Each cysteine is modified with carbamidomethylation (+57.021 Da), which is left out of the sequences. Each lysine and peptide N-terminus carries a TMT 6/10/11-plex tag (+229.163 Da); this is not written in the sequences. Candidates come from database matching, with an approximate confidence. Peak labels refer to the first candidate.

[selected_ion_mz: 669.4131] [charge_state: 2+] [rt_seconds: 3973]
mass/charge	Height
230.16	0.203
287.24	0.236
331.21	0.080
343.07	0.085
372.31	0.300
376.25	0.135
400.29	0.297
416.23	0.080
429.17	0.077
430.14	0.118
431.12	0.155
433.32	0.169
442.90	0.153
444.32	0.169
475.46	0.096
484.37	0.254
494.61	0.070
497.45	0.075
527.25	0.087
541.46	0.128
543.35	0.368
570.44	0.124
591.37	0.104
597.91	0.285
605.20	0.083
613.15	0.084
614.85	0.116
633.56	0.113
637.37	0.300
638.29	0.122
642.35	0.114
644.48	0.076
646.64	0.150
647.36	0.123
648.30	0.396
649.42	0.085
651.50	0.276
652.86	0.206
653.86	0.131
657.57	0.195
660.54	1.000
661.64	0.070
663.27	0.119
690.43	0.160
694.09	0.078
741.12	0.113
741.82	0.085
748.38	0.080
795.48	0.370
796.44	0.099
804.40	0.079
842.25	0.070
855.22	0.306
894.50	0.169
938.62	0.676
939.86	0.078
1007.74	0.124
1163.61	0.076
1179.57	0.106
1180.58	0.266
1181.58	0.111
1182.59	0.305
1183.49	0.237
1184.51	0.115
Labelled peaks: 376.25: y1, 648.30: y4, 795.48: y5, 894.50: y6, 1007.74: y7, 331.21: b1, 444.32: b2, 543.35: b3, 690.43: b4, 416.23: a2, 660.54: p-H2O^2, 649.42: y4 iso1, 796.44: y5 iso1
Proposed sequence: TLVFASNK, probability 95%
Monoisotopic mass: 1336.8120 Da
Error: -0.3 ppm
Share of listed intensity explained: 29%
Backbone bonds with an ion: 5 of 7
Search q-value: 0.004
Species: Homo sapiens
Precursor neutral mass: 1336.812 Da
Order taken from the database: A5-N7

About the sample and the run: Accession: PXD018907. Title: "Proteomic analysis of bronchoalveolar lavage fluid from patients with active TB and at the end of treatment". The sample material stems from Homo sapiens. Digestion protease: trypsin. The peptide ions were fragmented by CID; the mass spectrometer was Orbitrap Fusion Lumos. The fragment scans are low resolution (about ±0.5 m/z).